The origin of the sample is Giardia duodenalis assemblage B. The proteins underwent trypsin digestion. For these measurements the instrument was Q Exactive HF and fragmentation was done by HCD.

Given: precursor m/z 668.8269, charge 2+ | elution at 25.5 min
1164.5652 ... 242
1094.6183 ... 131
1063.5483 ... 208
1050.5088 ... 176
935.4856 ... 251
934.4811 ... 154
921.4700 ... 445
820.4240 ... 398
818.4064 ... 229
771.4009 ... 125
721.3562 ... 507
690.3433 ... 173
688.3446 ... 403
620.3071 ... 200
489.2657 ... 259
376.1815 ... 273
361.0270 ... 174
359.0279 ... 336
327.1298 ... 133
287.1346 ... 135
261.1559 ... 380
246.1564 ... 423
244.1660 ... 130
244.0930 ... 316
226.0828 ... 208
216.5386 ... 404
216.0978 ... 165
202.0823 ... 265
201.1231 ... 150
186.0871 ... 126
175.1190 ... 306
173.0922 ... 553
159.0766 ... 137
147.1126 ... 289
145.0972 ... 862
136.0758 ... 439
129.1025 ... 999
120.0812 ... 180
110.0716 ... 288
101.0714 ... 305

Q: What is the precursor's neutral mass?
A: In daltons, 1335.639, from (m/z − 1.00728) × 2.

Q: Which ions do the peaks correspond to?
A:
y1	147.1126
y2	261.1559
y3	376.1815
y4	489.2657
y5	620.3071
y6	721.3562
y7	820.4240
y8	921.4700
y9	1050.5088
y10	1164.5652
b2	173.0922
b3	287.1346
y1-18	129.1025
a2	145.0972

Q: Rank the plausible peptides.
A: TANETVTMLDNK (firm)

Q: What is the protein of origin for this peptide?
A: Cell motility MEMO family protein (QR46_4548, A0A132NN77), residues 199 to 210.

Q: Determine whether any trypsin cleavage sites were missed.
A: No site was missed.